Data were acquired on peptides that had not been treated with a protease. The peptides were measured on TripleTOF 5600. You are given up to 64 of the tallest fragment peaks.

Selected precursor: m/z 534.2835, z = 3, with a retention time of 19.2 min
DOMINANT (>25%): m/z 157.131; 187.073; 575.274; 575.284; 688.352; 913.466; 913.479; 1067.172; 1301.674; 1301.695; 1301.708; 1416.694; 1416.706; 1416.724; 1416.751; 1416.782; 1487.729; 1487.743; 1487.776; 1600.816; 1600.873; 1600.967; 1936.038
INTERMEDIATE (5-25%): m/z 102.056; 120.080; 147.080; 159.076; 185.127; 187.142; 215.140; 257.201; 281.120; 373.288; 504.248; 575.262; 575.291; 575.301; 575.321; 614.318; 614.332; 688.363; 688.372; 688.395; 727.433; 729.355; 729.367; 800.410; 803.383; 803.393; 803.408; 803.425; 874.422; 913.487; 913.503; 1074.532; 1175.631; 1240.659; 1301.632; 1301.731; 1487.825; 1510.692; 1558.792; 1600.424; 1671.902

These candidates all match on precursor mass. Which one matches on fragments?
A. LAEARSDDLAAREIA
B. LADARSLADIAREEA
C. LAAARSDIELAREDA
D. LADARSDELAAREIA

B fits best. Tally of matched b and y ions: 3 for A, 12 for B, 4 for C and 7 for D.

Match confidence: 0.99
Ion assignments:
m/z 1487.743: y14
m/z 1416.706: y13
m/z 1301.674: y12
m/z 913.479: b9
m/z 157.131: a2
m/z 575.274: y5
m/z 614.332: b6
m/z 803.393: y7
m/z 688.363: y6
m/z 504.248: y4
m/z 185.127: b2
m/z 1074.532: y10
m/z 102.056: Imm-E
m/z 874.422: y8